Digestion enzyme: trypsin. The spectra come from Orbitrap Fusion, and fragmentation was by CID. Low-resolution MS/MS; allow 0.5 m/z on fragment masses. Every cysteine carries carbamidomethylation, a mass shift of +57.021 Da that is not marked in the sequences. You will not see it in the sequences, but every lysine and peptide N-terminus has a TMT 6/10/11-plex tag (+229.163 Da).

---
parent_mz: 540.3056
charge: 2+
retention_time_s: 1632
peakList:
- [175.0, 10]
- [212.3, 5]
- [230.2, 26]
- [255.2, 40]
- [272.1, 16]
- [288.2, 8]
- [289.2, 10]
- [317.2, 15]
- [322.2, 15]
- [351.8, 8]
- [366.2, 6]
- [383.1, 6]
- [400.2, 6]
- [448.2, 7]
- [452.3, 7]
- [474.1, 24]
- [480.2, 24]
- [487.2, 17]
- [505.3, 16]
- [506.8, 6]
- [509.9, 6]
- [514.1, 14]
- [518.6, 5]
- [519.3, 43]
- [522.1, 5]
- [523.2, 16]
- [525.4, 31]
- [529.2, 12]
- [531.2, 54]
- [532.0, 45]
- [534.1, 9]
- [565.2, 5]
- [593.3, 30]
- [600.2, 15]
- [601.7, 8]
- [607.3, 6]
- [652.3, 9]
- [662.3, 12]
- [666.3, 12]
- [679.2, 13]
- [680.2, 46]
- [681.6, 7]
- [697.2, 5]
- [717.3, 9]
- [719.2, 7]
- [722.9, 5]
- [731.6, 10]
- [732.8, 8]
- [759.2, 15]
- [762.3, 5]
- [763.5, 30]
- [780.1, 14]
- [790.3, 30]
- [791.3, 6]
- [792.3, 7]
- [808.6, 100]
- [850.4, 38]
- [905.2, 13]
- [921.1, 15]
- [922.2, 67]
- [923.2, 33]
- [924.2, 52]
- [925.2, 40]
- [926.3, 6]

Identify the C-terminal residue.
Residue: arginine (R).

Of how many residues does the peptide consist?
7 residues long.

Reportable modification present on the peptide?
Modifications to report: none.

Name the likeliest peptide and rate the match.
SYLSQPR
Reliability: 99%

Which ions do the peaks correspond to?
175.0,y1
272.1,y2
289.2,a1
317.2,b1
383.1,y3-NH3
400.2,y3
452.3,a2
480.2,b2
487.2,y4
531.2,precursor-H2O++
593.3,b3
600.2,y5
652.3,a4
662.3,b4-H2O
680.2,b4
763.5,y6
790.3,b5-H2O

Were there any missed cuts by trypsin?
No site was missed.